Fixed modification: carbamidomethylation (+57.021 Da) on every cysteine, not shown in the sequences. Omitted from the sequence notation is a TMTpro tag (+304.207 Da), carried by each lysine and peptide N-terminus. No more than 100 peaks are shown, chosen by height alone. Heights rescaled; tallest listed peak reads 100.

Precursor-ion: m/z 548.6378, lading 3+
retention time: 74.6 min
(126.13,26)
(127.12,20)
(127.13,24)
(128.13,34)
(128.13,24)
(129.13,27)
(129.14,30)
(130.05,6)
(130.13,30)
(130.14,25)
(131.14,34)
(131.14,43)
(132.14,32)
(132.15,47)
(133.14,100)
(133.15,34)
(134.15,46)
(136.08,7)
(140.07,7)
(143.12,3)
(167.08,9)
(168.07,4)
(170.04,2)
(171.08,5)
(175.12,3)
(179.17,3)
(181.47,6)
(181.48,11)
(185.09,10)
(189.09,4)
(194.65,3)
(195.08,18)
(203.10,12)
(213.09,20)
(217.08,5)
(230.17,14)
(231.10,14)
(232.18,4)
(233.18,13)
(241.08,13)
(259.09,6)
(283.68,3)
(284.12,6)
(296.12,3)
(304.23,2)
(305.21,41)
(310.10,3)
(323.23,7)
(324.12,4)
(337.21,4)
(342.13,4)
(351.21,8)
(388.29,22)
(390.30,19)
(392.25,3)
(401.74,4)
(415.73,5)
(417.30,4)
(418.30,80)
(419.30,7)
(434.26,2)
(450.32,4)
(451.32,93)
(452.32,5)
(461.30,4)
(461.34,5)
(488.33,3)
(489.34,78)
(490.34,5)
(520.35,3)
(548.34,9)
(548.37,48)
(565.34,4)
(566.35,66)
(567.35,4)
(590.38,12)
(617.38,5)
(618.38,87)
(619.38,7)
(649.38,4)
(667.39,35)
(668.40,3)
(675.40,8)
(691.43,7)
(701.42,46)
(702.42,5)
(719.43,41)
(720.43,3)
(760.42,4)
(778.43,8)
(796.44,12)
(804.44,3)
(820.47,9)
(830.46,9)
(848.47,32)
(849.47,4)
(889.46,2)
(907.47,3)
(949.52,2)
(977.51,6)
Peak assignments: 451.32 is y1 +K | 566.35 is y2 +D | 283.68 is y2 2+ | 667.39 is y3 +T | 796.44 is y4 +E | 418.30 is b1 +L | 489.34 is b2 +A | 618.38 is b3 +E | 719.43 is b4 +T | 848.47 is b5 +E | 977.51 is b6 +E | 548.34 is y2-H2O | 649.38 is y3-H2O | 778.43 is y4-H2O | 907.47 is y5-H2O | 701.42 is b4-H2O | 830.46 is b5-H2O | 390.30 is a1 | 461.34 is a2 | 590.38 is a3 | 691.43 is a4 | 820.47 is a5 | 949.52 is a6 | 189.09 is internal TD-CO | 203.10 is internal ET-CO | 213.09 is internal ET-H2O | 217.08 is internal TD | 231.10 is internal ET | 241.08 is internal EE-H2O | 259.09 is internal EE | 305.21 is whole tag | 126.13 is tag reporter | 127.12 is tag reporter | 127.13 is tag reporter | 128.13 is tag reporter | 128.13 is tag reporter | 129.13 is tag reporter | 129.14 is tag reporter | 130.13 is tag reporter | 130.14 is tag reporter | 131.14 is tag reporter | 131.14 is tag reporter | 132.14 is tag reporter | 132.15 is tag reporter | 133.14 is tag reporter | 133.15 is tag reporter | 134.15 is tag reporter | 419.30 is b1 13C | 452.32 is y1 13C | 490.34 is b2 13C | 567.35 is y2 13C | 619.38 is b3 13C | 668.40 is y3 13C | 702.42 is b4-H2O 13C | 720.43 is b4 13C | 849.47 is b5 13C
Candidates:
* LAETEETDK: 99%
Calculated monoisotopic mass: 1642.8911 Da; Bond coverage: 8 of 8; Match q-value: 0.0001; Protein: Transferrin receptor protein 1 (Tfrc, Q62351); Protein's organism: Mus musculus; Measured neutral mass: 1642.892 Da; Order not fixed by the main ion series: none

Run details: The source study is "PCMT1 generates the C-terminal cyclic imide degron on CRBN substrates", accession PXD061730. Species listed for the study: Homo sapiens and Mus musculus. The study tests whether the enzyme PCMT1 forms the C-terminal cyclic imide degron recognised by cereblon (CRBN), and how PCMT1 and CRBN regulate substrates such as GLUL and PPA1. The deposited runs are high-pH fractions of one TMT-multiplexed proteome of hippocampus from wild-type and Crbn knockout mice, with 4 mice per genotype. Experimental condition: run type: fraction series; material: hippocampus; tmt channels: wild type and Crbn knockout mice (4 each); fraction: 7. The proteins had been digested by trypsin. Acquisition details: instrument Orbitrap Eclipse, fragmentation HCD.